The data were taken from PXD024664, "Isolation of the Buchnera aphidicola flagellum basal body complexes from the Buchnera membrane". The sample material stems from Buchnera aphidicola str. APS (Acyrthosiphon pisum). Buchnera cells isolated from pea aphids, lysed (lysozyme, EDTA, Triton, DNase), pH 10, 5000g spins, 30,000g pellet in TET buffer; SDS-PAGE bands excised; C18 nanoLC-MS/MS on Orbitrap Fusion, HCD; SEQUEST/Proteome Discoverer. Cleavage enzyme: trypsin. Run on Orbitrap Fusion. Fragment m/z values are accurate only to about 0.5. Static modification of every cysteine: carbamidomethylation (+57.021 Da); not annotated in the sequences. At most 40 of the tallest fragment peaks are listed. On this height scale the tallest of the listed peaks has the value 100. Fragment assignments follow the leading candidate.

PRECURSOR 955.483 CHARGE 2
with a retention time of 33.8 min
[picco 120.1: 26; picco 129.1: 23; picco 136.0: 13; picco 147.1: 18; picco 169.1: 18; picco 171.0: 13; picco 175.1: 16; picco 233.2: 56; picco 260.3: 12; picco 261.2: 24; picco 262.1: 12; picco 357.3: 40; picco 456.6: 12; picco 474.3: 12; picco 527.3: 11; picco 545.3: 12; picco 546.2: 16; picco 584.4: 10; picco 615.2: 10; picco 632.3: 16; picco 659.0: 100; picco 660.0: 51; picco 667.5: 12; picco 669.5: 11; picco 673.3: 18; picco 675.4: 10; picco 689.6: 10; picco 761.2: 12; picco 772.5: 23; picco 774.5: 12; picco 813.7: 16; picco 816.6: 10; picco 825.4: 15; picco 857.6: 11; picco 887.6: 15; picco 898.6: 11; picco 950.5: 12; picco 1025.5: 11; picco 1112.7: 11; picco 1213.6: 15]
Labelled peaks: [(147.1, "y1 +K"), (260.3, "y2 +L"), (357.3, "y3 +P"), (584.4, "y5 +KV"), (1025.5, "y8 +YYD"), (1112.7, "y9 +S"), (1213.6, "y10 +T"), (761.2, "y13 2+ +GSY"), (825.4, "y14 2+ +E"), (261.2, "b2 +FI"), (129.1, "y1-H2O"), (816.6, "y14-H2O 2+"), (233.2, "a2"), (136.0, "Imm-Y")]
First choice: FIEGSYTSYYDKVPLK
Certainty: very high
Modified residues: none
Intensity explained: 36%
Bonds covered: 9 of 15
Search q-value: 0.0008
Protein: 2,3,4,5-tetrahydropyridine-2,6-dicarboxylate N-succinyltransferase (dapD, P57323)
Measured neutral mass: 1908.951 Da